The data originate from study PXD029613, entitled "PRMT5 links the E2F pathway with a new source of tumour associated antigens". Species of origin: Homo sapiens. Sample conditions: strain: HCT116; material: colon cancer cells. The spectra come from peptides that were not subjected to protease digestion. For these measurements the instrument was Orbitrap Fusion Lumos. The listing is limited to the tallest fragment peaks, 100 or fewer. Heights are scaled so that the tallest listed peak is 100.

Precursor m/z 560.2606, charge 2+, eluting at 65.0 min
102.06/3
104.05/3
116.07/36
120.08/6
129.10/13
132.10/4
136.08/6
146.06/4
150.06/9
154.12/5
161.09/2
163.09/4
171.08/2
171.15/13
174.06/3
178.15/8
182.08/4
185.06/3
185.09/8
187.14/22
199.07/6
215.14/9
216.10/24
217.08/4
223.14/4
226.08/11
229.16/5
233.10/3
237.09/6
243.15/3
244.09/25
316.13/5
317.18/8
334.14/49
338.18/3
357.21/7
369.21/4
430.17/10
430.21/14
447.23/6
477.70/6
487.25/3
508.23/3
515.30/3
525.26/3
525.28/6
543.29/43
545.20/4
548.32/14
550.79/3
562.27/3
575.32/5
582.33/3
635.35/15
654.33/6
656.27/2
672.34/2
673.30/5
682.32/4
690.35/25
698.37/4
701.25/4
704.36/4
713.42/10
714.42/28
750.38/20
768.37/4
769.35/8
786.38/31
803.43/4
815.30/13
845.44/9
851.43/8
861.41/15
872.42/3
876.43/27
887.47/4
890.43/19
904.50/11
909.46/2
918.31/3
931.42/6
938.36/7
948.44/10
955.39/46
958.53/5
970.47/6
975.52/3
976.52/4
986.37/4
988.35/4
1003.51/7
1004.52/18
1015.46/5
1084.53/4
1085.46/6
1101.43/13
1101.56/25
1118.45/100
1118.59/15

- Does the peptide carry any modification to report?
  No.

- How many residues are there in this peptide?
  9 residues in total.

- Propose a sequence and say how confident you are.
    NEWDKIPSM - 99%

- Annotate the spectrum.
  334.14  y(3)
543.29  WDKI internal
786.38  b(6)
876.43  y(7)
690.35  y(6)
244.09  b(2)
216.10  a(2)
430.21  y(7)-NH3^2+
226.08  b(2)-H2O
430.17  b(3)
150.06  y(1)
769.35  b(6)-NH3
357.21  DKI internal
447.23  y(4)
237.09  y(2)
970.47  b(8)
575.32  y(5)
673.30  b(5)
316.13  y(3)-H2O
545.20  b(4)
768.37  b(6)-H2O
102.06  Imm-E
104.05  Imm-M
656.27  b(5)-NH3
672.34  y(6)-H2O